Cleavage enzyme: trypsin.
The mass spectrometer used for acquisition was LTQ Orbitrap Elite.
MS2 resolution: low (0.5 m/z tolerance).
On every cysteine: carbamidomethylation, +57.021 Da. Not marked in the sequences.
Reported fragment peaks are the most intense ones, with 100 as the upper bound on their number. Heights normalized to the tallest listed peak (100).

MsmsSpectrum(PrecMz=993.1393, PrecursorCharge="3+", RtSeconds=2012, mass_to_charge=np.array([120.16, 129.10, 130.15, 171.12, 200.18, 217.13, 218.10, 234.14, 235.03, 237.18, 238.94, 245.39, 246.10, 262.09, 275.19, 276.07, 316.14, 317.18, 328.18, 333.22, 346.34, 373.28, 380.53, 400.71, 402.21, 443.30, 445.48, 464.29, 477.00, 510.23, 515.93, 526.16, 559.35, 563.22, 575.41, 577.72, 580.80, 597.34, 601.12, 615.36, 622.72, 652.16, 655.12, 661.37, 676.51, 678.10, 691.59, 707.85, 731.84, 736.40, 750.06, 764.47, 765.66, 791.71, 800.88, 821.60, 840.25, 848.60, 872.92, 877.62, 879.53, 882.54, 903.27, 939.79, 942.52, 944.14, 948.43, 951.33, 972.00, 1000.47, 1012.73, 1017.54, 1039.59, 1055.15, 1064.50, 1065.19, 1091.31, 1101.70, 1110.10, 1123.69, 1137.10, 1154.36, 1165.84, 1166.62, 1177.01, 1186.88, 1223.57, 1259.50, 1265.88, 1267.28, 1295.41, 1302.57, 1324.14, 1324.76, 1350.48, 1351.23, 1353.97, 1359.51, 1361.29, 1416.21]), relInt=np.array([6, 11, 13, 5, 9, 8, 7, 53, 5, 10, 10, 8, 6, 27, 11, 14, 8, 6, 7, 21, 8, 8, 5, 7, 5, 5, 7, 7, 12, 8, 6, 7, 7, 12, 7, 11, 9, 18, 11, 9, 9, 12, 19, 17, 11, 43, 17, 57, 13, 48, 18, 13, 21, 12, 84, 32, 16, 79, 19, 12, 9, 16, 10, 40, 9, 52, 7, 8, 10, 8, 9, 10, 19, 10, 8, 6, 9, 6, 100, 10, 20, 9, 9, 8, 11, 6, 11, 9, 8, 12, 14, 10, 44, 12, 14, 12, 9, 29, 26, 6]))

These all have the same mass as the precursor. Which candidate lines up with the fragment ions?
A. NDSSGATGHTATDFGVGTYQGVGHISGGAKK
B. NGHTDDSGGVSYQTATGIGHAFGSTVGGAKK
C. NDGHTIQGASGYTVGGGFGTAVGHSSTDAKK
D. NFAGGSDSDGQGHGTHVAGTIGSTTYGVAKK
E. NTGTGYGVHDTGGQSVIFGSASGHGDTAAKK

D: NFAGGSDSDGQGHGTHVAGTIGSTTYGVAKK.

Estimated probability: 99%
Peaks accounted for:
- y(2) +KK, 275.19
- y(3) +A, 346.34
- y(4) +V, 445.48
- y(14), 1353.97
- y(20)++, 972.00
- y(22)++ +GQ, 1064.50
- b(2) +NF, 262.09
- b(3) +A, 333.22
- b(8), 736.40
- b(18)++, 848.60
- b(22)++, 1012.73
- b(27)++, 1267.28
- b(30)++ +VAK, 1416.21
- y(1)-H2O, 129.10
- y(1)-NH3, 130.15
- y(3)-H2O, 328.18
- b(3)-NH3, 316.14
- b(4)-NH3, 373.28
- a(2), 234.14
- imm(F), 120.16